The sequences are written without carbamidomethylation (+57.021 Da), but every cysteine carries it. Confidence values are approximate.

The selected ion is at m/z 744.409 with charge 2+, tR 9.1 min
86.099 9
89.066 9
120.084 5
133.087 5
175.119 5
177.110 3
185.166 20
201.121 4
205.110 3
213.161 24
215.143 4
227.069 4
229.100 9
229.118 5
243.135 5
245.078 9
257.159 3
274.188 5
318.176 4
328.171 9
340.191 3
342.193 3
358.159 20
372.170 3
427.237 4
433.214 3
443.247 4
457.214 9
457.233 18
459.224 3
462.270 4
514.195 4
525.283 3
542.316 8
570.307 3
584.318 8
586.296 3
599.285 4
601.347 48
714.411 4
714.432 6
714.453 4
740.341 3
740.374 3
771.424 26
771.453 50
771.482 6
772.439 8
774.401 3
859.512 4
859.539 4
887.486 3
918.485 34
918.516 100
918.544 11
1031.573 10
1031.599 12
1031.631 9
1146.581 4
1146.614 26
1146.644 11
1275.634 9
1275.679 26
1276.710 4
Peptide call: VLEDIFGLPMVVR
Estimated confidence: 99%
Close rivals: none close
Mods: none; Formula: C69H114N16O18S; Calculated mass: 1486.8218 Da; Matched intensity: 63%; Protein: 3-deoxy-manno-octulosonate cytidylyltransferase (kdsB, O25016); Residues: 17-29; Observed mass: 1486.803 Da; Order not shown by the fragments: V1-L2, P9-V11
Matched peaks:
86.099 9 Imm-L/I
89.066 9 none
120.084 5 Imm-F
133.087 5 none
175.119 5 y1
177.110 3 none
185.166 20 a2
201.121 4 none
205.110 3 none
213.161 24 b2
215.143 4 none
227.069 4 none
229.100 9 internal PM
229.118 5 internal DI
243.135 5 internal LE
245.078 9 internal ED
257.159 3 y2-NH3
274.188 5 y2
318.176 4 none
328.171 9 internal PMV
340.191 3 none
342.193 3 none
358.159 20 internal LED
372.170 3 none
427.237 4 internal PMVV
433.214 3 none
443.247 4 none
457.214 9 none
457.233 18 b4
459.224 3 none
462.270 4 none
514.195 4 none
525.283 3 none
542.316 8 a5
570.307 3 b5
584.318 8 y5-NH3
586.296 3 none
599.285 4 none
601.347 48 y5
714.411 4 none
714.432 6 y6
714.453 4 none
740.341 3 none
740.374 3 none
771.424 26 none
771.453 50 y7
771.482 6 none
772.439 8 none
774.401 3 b7
859.512 4 none
859.539 4 none
887.486 3 b8
918.485 34 none
918.516 100 y8
918.544 11 none
1031.573 10 none
1031.599 12 y9
1031.631 9 none
1146.581 4 none
1146.614 26 none
1146.644 11 y10
1275.634 9 none
1275.679 26 y11
1276.710 4 none

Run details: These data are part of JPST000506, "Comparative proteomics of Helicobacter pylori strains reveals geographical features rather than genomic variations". The sample: organism: Helicobacter pylori. The sample was digested using trypsin.